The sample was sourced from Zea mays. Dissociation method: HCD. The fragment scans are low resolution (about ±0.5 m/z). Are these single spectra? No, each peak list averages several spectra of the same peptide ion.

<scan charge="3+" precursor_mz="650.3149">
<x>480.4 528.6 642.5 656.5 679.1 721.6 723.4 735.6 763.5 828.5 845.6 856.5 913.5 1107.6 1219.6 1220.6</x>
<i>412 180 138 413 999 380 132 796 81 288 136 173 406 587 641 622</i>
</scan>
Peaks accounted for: y4 (480.4), y14-H2O^3 (528.6), b6 (656.5), b12^2 (679.1), b13^2 (735.6), b8 (828.5), y7 (845.6), b11 (1219.6), b11 M+1 (1220.6)
Candidate: YGQLGHGDFEDHLVPHK, 90%
Modifications: none | Molecular formula: C88H125N25O26 | Explained intensity: 70%